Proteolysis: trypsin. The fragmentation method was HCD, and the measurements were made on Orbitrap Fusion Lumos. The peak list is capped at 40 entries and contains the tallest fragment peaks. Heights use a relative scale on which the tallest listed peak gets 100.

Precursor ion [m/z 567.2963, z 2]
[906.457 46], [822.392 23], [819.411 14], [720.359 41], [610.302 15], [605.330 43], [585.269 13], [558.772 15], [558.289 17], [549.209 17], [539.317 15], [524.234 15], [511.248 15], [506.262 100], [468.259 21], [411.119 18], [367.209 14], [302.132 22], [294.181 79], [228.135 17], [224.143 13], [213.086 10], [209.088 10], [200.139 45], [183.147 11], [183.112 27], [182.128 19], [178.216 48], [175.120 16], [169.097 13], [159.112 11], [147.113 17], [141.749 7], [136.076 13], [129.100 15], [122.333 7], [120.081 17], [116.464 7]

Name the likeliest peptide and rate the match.
1. QVSVDVPDFK (very high)

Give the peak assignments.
[(120.081, "imm(F)"), (147.113, "y1+"), (200.139, "a2+"), (213.086, "internal-PD"), (228.135, "b2+"), (294.181, "y2+"), (506.262, "y4+"), (511.248, "b5-H2O+"), (558.289, "precursor-H2O++"), (605.330, "y5+"), (720.359, "y6+"), (822.392, "b8-H2O+"), (906.457, "y8+")]

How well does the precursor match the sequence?
The deviation from the calculated m/z of 567.2955 is +1.4 ppm.

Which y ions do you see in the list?
y1, y2, y4, y5, y6 and y8.